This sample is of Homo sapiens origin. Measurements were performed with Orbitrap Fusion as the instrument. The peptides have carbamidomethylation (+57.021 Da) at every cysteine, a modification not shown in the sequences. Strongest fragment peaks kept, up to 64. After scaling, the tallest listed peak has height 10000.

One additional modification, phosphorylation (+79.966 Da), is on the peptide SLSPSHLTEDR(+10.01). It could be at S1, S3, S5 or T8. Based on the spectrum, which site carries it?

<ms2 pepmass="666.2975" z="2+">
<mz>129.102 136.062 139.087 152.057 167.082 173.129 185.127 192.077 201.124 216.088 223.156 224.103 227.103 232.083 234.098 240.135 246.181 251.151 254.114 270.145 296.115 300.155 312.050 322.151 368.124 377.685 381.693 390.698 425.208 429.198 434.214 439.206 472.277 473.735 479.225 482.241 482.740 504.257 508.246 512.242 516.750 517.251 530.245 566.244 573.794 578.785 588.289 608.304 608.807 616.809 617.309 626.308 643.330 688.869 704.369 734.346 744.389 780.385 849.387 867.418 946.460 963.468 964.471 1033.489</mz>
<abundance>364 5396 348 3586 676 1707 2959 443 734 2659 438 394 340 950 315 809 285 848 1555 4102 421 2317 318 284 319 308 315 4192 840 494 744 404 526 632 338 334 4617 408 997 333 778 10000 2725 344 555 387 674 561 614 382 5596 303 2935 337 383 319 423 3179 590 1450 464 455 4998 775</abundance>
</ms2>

b2 at 201.124 and y9++ at 566.244 can be explained by S3 but not by S1. For y8++ at 482.740, y7 at 867.418 and y8 at 964.471, S3 gives a match and placement on S5 gives none. S3 accounts for y6++ at 390.698, y8++ at 482.740 and y8 at 964.471, which T8 cannot do. The modified site is S3, giving SLS(+79.97)PSHLTEDR(+10.01).

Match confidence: 0.99
Peak labels: 173.129 a2, 185.127 y1, 201.124 b2, 223.156 internal-HL-CO, 251.151 internal-HL, 270.145 b3-H3PO4, 300.155 y2, 322.151 internal-PSH, 368.124 b3, 381.693 y6-H2O++, 390.698 y6++, 425.208 y7-H2O++, 429.198 y3, 434.214 y7++, 473.735 y8-H2O++, 482.740 y8++, 512.242 y4-H2O, 517.251 y9-H3PO4++, 530.245 y4, 566.244 y9++, 573.794 y10-H3PO4++, 617.309 parent-H3PO4++, 626.308 y5-NH3, 643.330 y5, 704.369 b7-H3PO4, 780.385 y6, 867.418 y7, 946.460 y8-H2O, 964.471 y8, 1033.489 y9-H3PO4